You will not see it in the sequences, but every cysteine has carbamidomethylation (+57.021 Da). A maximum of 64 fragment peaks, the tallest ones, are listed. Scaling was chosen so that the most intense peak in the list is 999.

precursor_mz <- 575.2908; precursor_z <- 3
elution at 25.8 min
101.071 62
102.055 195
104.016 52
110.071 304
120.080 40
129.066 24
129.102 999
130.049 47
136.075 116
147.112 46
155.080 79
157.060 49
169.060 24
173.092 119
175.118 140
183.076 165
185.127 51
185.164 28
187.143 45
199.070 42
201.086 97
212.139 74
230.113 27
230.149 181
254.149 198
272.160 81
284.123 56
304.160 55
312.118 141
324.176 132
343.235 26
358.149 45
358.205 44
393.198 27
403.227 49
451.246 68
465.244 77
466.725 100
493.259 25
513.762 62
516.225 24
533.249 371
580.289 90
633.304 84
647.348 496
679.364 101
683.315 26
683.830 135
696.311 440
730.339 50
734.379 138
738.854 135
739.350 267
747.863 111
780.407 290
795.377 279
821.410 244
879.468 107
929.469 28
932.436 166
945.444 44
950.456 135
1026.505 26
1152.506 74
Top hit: TKQTLGYHVYPTCR
Probability: 99%
Share of listed intensity explained: 44%
Protein match: Nardilysin (NRDC, O43847)
Protein positions: 954-967
Observed mass: 1722.851 Da
Explained peaks: 696.311 y5 | 533.249 y4 | 110.071 imm H | 795.377 y6 | 739.350 y12-NH3++ | 254.149 int TLG-H2O | 230.149 b2 | 932.436 y7 | 175.118 y1 | 683.830 y11++ | 738.854 y12-H2O++ | 136.075 imm Y | 747.863 y12++ | 466.725 y7++ | 633.304 y10++ | 272.160 int TLG | 465.244 b8++ | 212.139 b2-H2O | 1152.506 y9 | 101.071 imm Q | 358.149 int GYH | 358.205 b3 | 929.469 b8 | 516.225 y4-NH3

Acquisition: This sample is of Homo sapiens origin. Recorded for this sample: material: ejaculated spermatozoa. Protease: trypsin. The fragmentation method was HCD.